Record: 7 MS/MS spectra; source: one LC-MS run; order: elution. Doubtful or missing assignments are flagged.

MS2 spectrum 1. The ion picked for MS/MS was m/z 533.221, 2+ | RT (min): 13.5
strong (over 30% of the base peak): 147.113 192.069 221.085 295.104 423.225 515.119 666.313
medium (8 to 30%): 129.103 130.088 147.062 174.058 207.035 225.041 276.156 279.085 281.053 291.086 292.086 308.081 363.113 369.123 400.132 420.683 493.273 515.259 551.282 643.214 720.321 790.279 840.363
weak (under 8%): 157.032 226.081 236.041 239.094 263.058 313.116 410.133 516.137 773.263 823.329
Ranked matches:
* [-17.0265]-QNC[+71.0371]DQFEK, probability 0.90
Species: Bos taurus
Ions assigned:
129.103,y1-H2O
130.088,y1-NH3
147.113,y1
226.081,b2
276.156,y2
400.132,b3
420.683,y6(2+)
423.225,y3
551.282,y4
643.214,b5
666.313,y5
773.263,b6-NH3
790.279,b6
823.329,y6-NH3
840.363,y6

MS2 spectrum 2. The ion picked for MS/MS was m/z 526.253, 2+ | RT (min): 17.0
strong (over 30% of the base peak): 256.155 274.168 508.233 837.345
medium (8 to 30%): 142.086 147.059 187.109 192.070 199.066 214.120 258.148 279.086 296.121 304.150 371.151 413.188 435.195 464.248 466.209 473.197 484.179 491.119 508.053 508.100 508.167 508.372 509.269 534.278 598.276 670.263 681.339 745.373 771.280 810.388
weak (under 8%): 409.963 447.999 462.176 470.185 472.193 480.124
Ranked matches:
* [+42.0106]-AQEFVNC[+71.0371]K, probability 0.90
Species: Homo sapiens
Ions assigned:
214.120,a2
371.151,b3
435.195,y3
534.278,y4
681.339,y5
810.388,y6

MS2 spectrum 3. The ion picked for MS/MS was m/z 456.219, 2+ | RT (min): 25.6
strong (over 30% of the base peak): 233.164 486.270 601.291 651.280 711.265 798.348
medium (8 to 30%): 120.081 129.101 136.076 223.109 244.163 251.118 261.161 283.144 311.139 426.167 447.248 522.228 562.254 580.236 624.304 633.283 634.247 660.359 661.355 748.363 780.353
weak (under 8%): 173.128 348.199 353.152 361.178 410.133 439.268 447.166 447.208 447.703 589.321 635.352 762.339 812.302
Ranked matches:
* LFEC[+71.0371]SNK, probability 0.75
Ions assigned:
120.081,Imm-F
129.101,y1-H2O
233.164,a2
261.161,b2
447.208,p-H2O(2+)
447.703,p-NH3(2+)
522.228,y4
633.283,b5-H2O
634.247,y5-NH3
651.280,b5
798.348,y6

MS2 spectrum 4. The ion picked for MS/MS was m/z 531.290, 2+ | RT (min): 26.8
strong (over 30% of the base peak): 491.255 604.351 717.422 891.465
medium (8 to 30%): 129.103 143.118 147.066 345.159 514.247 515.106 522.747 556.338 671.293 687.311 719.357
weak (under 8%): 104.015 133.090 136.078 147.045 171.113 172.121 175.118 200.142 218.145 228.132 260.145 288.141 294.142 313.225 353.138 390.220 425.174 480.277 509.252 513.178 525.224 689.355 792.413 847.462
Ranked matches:
* AVC[+71.0371]LLTGASR, probability 0.90
Species: Homo sapiens
Ions assigned:
143.118,a2
171.113,b2
175.118,y1
345.159,b3
491.255,y5
717.422,y7
891.465,y8

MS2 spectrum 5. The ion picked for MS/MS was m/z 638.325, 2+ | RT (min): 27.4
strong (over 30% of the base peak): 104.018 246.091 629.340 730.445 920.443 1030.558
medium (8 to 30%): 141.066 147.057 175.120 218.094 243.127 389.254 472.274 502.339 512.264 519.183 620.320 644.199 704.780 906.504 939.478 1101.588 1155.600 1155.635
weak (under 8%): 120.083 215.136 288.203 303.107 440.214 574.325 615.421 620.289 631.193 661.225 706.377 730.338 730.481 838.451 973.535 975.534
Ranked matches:
* C[+71.0371]AGNEDIITLR, probability 0.90
Species: Homo sapiens
Ions assigned:
147.057,a1
175.120,y1
218.094,a2
246.091,b2
288.203,y2
303.107,b3
389.254,y3
502.339,y4
615.421,y5
644.199,b6-NH3
661.225,b6
730.445,y6
973.535,y8
1030.558,y9
1101.588,y10

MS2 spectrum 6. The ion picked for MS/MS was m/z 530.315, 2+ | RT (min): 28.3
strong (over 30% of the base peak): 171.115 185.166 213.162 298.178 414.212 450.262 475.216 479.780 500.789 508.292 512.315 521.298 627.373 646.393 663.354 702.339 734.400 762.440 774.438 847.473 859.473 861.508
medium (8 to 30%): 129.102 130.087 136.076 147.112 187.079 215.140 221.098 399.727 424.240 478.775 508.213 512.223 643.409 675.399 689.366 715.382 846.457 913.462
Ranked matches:
* VLLAAAVC[+71.0371]TK, probability 0.90
Species: Homo sapiens
Ions assigned:
129.102,y1-H2O
130.087,y1-NH3
147.112,y1
185.166,a2
213.162,b2
424.240,y8(2+)
663.354,y6
734.400,y7
847.473,y8

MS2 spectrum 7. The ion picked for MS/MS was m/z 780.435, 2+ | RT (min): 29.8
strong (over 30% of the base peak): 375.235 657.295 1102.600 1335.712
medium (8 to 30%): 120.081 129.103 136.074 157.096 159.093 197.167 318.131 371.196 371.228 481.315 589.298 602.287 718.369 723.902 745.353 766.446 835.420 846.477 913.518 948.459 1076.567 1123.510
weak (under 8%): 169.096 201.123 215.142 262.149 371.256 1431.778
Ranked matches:
* KELLKDDLETSLR, probability 0.85
Theoretical neutral mass: 1558.8566 Da | Species: Homo sapiens | Order not shown by the fragments: E2-L3, D6-T10, S11-R13
Ions assigned:
371.228,b3
375.235,y3
948.459,y8
1076.567,y9
1431.778,y12

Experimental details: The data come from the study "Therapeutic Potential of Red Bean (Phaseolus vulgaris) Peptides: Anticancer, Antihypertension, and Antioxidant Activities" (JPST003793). The sample was obtained from Homo sapiens. Sample details: strain: Caco-2 (colon adenocarcinoma); material: cells; treatment: untreated; time: 24 h; medium: DMEM with 10% fetal bovine serum; method: nanoLC-Q-TOF shotgun proteomics. Protein digestion was performed with trypsin.